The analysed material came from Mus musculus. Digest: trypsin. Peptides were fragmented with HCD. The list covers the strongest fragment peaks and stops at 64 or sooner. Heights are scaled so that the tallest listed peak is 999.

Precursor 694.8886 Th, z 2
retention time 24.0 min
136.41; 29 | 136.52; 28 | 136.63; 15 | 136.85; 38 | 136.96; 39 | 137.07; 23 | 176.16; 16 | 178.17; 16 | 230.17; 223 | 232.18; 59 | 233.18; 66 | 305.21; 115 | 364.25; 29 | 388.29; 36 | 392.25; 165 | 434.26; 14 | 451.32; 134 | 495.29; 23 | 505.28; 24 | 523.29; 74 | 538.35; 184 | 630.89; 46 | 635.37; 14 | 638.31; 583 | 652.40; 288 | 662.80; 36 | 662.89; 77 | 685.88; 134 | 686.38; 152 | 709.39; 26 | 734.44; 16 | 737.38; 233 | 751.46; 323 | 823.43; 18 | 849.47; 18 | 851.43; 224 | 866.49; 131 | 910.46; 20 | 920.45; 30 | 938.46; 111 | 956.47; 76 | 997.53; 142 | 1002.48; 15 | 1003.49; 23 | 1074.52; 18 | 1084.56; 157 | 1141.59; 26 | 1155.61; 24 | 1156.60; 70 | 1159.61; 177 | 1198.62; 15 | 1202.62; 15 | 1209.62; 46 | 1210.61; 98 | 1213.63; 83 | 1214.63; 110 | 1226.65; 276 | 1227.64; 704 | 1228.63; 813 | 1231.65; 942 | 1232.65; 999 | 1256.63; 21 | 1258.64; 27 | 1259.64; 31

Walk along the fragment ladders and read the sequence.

The 2+ precursor at m/z 694.8886 corresponds to a neutral mass of 1387.763 Da.

Start at 19.018 (water plus a proton) and follow the y series from the C-terminus:
y1 451.32: +432.30 = K(+304.21)
y2 538.35: +87.03 = S
y3 652.40: +114.05 = N
y4 751.46: +99.06 = V
y5 866.49: +115.03 = D
y6 997.53: +131.04 = M
Gap between the last y ion and the whole peptide (MH+): 391.24 = S with the terminal +304.21

b ladder, read from the N-terminal end, beginning with a proton (1.007):
b1 392.25: +391.24 = S with the terminal +304.21
b2 523.29: +131.04 = M
b3 638.31: +115.02 = D
b4 737.38: +99.07 = V
b5 851.43: +114.05 = N
b6 938.46: +87.03 = S
Subtract the last b ion from the whole peptide (MH+, less water): 432.30 = K(+304.21)

Peptide: (tmtpro)-SMDVNSK(tmtpro) | calculated mass: 1387.763 Da.

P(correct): 99%
Identified fragments: 305.21 intact tag | 364.25 a(1) | 392.25 b(1) | 451.32 y(1) | 495.29 a(2) | 505.28 b(2)-H2O | 523.29 b(2) | 538.35 y(2) | 635.37 y(3)-NH3 | 638.31 b(3) | 652.40 y(3) | 685.88 precursor-H2O²⁺ | 686.38 precursor-NH3²⁺ | 709.39 a(4) | 734.44 y(4)-NH3 | 737.38 b(4) | 751.46 y(4) | 823.43 a(5) | 849.47 y(5)-NH3 | 851.43 b(5) | 866.49 y(5) | 910.46 a(6) | 920.45 b(6)-H2O | 938.46 b(6) | 997.53 y(6)